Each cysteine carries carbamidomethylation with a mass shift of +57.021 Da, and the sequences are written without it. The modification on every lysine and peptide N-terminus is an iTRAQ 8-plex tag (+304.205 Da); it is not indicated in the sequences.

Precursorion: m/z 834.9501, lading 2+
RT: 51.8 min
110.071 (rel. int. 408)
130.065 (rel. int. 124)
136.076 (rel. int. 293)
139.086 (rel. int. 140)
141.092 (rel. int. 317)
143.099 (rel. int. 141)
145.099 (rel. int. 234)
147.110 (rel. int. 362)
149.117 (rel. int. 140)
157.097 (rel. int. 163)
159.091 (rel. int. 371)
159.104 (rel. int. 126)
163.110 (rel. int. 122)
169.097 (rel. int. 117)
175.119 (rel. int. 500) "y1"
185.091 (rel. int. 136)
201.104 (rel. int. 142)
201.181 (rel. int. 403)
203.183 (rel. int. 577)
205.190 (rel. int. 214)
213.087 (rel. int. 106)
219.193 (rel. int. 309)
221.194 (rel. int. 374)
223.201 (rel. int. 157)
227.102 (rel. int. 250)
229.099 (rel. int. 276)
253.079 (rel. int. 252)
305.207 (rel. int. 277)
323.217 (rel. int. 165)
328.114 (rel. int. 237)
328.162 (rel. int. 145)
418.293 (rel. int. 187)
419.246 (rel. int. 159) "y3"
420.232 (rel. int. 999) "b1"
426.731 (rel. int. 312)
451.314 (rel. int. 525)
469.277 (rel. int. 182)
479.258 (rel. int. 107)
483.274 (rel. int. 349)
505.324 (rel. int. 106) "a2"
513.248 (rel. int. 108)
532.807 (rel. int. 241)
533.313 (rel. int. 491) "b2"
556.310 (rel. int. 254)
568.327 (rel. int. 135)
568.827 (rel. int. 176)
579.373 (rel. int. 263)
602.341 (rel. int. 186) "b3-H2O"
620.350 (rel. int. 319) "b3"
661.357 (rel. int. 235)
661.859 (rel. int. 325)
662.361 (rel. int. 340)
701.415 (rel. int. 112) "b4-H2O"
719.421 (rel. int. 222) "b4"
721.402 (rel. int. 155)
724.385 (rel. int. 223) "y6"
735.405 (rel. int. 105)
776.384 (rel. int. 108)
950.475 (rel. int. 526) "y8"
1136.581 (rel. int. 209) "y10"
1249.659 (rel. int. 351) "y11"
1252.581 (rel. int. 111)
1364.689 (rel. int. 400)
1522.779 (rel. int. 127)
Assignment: DLSVPEFSAMIR
Confidence in the match: high, 99%
Modifications: only the fixed ones | Chemical formula: C67[13C]7H121N18[15N]O22S | Calculated monoisotopic mass: 1667.8859 Da | Precursor mass error: -0.2 ppm | Share of listed intensity explained: 27% | Bonds covered: 7 of 11 | Protein match: DUF885 domain-containing protein (C7M84_004121, A0A3R7MBE1) | Position in protein: 306-317 | Taxon: Penaeus vannamei | Neutral mass: 1667.886 Da

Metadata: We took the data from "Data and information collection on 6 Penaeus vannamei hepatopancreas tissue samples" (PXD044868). The biological source of the sample is Penaeus vannamei. Sample details: material: hepatopancreas; treatment: white spot syndrome virus infection; time: 12 h post infection. The digest was prepared with trypsin. MS used: Q Exactive HF.